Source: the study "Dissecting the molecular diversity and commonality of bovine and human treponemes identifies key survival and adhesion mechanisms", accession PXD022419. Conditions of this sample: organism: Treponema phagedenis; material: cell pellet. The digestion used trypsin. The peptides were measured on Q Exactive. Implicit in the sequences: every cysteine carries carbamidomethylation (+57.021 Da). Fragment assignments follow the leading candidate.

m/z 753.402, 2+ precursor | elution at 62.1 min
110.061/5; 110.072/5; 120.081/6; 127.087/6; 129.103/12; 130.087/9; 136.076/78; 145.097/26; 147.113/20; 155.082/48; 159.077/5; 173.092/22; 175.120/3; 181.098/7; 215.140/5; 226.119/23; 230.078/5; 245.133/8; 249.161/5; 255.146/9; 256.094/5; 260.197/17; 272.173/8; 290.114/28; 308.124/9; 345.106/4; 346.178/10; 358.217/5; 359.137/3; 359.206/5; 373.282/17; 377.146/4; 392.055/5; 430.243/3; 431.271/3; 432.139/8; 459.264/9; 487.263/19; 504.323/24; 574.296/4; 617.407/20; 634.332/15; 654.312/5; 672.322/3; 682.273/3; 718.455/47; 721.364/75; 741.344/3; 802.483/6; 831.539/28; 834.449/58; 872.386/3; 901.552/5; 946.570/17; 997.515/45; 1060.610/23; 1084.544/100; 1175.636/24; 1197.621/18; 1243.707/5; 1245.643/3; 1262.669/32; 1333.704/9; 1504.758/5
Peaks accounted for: 147.113 = y1, 260.197 = y2, 373.282 = y3, 504.323 = y4, 617.407 = y5, 718.455 = y6, 831.539 = y7, 946.570 = y8, 1060.610 = y9, 1175.636 = y10, 1262.669 = y11, 1333.704 = y12, 173.092 = b2, 129.103 = y1-H2O, 130.087 = y1-NH3, 1245.643 = y11-NH3, 155.082 = b2-H2O, 226.119 = b3-H2O, 145.097 = a2, 345.106 = int(DND), 346.178 = int(TLM), 358.217 = int(LML), 432.139 = int(SDND), 459.264 = int(LTLM)
Candidate sequences:
1. ATASDNDLTLMLIK: very high
Formula: C64H112N16O23S; Monoisotopic mass: 1504.7807 Da; Explained intensity: 44%; Bond coverage: 12 of 13; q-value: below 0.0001; Source protein: Diguanylate cyclase (GGDEF) domain protein (FUT82_10850, A0A0B7GT23); Precursor neutral mass: 1504.789 Da; Residues the ladder does not order: A1-T2